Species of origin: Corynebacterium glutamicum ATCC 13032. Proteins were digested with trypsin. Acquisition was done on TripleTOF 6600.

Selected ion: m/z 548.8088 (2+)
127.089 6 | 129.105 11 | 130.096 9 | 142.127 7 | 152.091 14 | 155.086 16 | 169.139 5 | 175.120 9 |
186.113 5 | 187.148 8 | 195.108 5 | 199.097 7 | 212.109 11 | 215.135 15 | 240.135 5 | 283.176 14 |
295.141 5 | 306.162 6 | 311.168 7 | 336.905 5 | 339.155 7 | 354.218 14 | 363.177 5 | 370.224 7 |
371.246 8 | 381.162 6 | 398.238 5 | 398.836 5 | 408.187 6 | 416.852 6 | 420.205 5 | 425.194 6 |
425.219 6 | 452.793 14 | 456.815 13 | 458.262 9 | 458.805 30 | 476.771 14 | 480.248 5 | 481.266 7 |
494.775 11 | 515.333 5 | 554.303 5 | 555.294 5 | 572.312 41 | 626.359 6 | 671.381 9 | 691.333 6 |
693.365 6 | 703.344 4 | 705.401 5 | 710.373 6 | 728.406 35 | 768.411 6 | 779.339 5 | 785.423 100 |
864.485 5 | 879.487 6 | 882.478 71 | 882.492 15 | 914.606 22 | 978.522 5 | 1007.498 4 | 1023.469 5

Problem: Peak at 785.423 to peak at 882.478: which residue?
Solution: A gap of 97.055 fits proline (P), residue mass 97.053.

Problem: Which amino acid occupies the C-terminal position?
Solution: Arginine, i.e. R.

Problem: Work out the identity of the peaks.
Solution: 175.120 (y1 +R), 371.246 (y3 +PV), 572.312 (y5 +NS), 671.381 (y6 +V), 728.406 (y7 +G), 785.423 (y8 +G), 882.478 (y9 +P), 354.218 (y3-NH3), 554.303 (y5-H2O), 555.294 (y5-NH3), 768.411 (y8-NH3), 864.485 (y9-H2O)

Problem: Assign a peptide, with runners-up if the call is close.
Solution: LTPGGVNSPVR
Est. probability: 0.99

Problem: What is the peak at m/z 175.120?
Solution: That's y1 at m/z 175.120, in other words the last residue (R), charge 1+.